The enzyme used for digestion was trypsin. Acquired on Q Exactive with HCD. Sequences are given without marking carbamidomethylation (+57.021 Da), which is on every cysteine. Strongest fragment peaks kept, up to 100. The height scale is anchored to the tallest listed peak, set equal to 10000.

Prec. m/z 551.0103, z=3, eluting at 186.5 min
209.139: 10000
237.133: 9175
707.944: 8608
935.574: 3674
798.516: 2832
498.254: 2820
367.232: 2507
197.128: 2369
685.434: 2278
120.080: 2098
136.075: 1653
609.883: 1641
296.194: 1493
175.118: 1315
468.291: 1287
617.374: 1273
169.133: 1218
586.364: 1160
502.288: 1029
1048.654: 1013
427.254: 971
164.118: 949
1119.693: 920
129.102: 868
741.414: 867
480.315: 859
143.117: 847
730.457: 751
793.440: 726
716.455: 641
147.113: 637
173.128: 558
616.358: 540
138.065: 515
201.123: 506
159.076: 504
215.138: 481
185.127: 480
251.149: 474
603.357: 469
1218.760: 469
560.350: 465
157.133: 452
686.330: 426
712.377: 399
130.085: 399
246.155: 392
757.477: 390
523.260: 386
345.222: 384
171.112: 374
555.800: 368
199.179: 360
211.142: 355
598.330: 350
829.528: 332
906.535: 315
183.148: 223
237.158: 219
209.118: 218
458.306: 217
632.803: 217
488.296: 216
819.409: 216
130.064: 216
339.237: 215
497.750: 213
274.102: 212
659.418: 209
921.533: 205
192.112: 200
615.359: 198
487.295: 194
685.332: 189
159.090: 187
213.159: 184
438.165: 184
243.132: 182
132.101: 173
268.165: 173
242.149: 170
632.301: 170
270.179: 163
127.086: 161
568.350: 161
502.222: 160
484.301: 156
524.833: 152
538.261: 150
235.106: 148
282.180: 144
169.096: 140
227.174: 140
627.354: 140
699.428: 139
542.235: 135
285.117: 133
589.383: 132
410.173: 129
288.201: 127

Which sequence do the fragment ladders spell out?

The precursor is at m/z 551.0103, its charge is 3+, and its neutral mass is 1650.009 Da.

y series | from C-terminus | start H2O + H+ (19.018):
y1 175.118: +156.100 = R
y2 246.155: +71.037 = A
y3 345.222: +99.067 = V
y4 458.306: +113.084 = L/I
y5 586.364: +128.058 = Q
y6 685.434: +99.070 = V
y7 798.516: +113.082 = L/I
y8 935.574: +137.058 = H
y9 1048.654: +113.080 = L/I
y10 1119.693: +71.039 = A
y11 1218.760: +99.067 = V
Step from the last y ion to MH+: 432.26 = a gap (residues unknown)

From a start of one proton (1.007), the b ions read from the N-terminal end:
b2 237.133: +236.126 = possibly H + V
b? 603.357: +366.224 = a gap (residues unknown)

Joining the ladders at b 237.133 and y 1218.760: 196.13 = possibly P + V

Putting the steps together: [gap 236.126][gap 196.13]VALHLVQLVAR. This is not a full sequence. Read L as L or I.

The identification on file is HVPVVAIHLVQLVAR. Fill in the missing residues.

HV weighs 236.127, for the gap of 236.126.
PV weighs 196.121, for the gap of 196.13.
Whole peptide: calculated 1650.009 Da, measured 1650.009.

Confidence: confident
Annotation:
internal VA-CO 143.12
internal AI-CO 157.13
internal VP-CO 169.13
internal VA 171.11
y1 175.12
internal AI 185.13
internal VP 197.13
a2 209.14
internal LV 213.16
b2 237.13
internal QL 242.15
y2 246.16
internal IH 251.15
internal VVA 270.18
internal VPV 296.19
y3 345.22
internal PVVA 367.23
b8(2+) 427.25
y4 458.31
y8(2+) 468.29
internal PVVAI 480.32
y9(2+) 524.83
y10(2+) 560.35
y5 586.36
b6 603.36
y11(2+) 609.88
internal PVVAIH 617.37
y12(2+) 659.42
y6 685.43
y13-NH3(2+) 699.43
y13(2+) 707.94
y14(2+) 757.48
y7 798.52
y8 935.57
y9 1048.65
y10 1119.69
y11 1218.76